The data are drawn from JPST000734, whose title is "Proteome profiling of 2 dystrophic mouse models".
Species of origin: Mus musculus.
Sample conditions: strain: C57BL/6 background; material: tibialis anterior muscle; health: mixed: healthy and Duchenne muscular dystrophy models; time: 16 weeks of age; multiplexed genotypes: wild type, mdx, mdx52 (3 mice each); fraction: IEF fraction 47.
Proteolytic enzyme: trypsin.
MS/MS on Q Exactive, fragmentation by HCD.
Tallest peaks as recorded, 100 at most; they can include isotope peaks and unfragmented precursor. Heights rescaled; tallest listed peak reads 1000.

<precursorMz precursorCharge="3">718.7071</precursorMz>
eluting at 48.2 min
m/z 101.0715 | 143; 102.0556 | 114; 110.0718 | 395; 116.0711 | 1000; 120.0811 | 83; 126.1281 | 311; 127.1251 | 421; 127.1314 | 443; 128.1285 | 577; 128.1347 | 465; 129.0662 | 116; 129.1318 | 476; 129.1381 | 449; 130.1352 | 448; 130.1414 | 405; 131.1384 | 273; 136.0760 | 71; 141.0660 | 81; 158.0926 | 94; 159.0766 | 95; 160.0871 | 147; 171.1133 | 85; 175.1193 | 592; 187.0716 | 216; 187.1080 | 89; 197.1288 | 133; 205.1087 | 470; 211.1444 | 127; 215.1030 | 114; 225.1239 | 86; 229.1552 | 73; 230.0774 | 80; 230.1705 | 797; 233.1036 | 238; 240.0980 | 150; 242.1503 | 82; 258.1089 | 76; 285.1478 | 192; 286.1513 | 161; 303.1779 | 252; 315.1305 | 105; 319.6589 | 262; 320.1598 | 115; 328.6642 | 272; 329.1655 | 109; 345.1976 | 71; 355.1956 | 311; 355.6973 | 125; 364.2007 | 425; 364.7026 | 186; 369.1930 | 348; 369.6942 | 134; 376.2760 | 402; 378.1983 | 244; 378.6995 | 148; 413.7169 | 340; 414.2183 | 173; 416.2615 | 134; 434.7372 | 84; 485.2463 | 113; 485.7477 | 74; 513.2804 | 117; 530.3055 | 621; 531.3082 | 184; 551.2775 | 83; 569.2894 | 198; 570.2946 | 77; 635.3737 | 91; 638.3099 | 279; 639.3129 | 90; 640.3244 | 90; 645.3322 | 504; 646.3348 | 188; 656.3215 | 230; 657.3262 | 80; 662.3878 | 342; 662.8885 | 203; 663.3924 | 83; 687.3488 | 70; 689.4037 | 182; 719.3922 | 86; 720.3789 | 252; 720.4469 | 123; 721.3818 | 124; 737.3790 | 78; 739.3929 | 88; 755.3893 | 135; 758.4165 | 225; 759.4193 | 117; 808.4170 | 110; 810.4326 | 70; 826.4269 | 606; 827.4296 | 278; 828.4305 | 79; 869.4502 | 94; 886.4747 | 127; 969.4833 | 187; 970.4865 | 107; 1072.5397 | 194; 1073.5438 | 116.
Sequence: [TMT6plex]-H[Oxidation]ADTVAELGEQIDNLQR [90%]
Chemical formula: C87[13C]4H149N26[15N]O33
Theoretical neutral mass: 2153.0916 Da
Precursor mass error: +3.7 ppm
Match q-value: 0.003
Protein match: Myosin, heavy polypeptide 13, skeletal muscle (Myh13, B1AR69)
Protein's organism: Mus musculus
Precursor neutral mass: 2153.099 Da
Ion assignments: imm. Q 101.0715, imm. E 102.0556, imm. H 110.0718, reporter ion 126.1281, reporter ion 127.1251, reporter ion 127.1314, reporter ion 128.1285, reporter ion 128.1347, reporter ion 129.1318, reporter ion 129.1381, reporter ion 130.1352, reporter ion 130.1414, reporter ion 131.1384, y1-NH3 158.0926, y1 175.1193, tag ion 230.1705, b3(2+) 285.1478, y2 303.1779, int(GEQ) 315.1305, y3 416.2615, y7-H2O(2+) 434.7372, b7(2+) 485.2463, b7(2+) iso1 485.7477, y4-NH3 513.2804, y4 530.3055, y4 iso1 531.3082, b3-H2O 551.2775, b3 569.2894, b3 iso1 570.2946, y5 645.3322, y5 iso1 646.3348, b12(2+) 755.3893, y6 758.4165, y6 iso1 759.4193, y7-NH3 869.4502, y7 886.4747, b7 969.4833, b7 iso1 970.4865, y9 1072.5397, y9 iso1 1073.5438